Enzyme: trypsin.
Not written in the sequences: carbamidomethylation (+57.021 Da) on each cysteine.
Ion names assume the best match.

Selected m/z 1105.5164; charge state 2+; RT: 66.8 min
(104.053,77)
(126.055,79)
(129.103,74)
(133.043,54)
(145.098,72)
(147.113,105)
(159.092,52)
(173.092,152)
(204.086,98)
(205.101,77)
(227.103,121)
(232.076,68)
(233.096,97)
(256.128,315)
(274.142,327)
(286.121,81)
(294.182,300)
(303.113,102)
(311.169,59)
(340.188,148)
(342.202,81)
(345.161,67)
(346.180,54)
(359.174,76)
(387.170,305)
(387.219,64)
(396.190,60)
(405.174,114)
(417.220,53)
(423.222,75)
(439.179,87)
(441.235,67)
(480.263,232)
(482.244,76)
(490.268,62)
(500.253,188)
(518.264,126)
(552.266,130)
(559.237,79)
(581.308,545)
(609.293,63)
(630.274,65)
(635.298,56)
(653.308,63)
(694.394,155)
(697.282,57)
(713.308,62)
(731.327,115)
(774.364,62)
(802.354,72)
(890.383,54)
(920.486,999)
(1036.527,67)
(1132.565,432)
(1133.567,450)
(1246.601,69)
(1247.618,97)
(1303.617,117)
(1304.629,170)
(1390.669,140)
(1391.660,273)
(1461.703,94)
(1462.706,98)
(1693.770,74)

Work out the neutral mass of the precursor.
Evaluating 2 × (m/z − 1.00728) gives 2209.018 Da.

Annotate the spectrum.
147.113 y1; 294.182 y2; 480.263 y3; 581.308 y4; 694.394 y5; 920.486 y7; 1132.565 y9; 1246.601 y10; 1303.617 y11; 1390.669 y12; 1461.703 y13; 173.092 b2; 274.142 b3; 405.174 b4; 518.264 b5; 129.103 y1-18; 256.128 b3-18; 387.170 b4-18; 500.253 b5-18; 731.327 b7-18; 802.354 b8-18; 145.098 a2; 490.268 a5; 205.101 int TM-28; 227.103 int PE; 232.076 int CA; 233.096 int TM; 303.113 int CAA; 340.188 int PEI; 345.161 int LCA; 346.180 int TML; 417.220 int ATML; 441.235 int PEIT; 552.266 int PDPEI; 104.053 imm M; 133.043 imm C(cam); 159.092 imm W; 1133.567 y9 M+1; 1304.629 y11 M+1; 1462.706 y13 M+1

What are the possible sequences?
- TATMLCAASGNPDPEITWFK - very high, 99%

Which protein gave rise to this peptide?
Receptor-type tyrosine-protein phosphatase S (Ptprs, B0V2N1, Mus musculus), residues 151 to 170 (other genes whose proteins hold it: 5).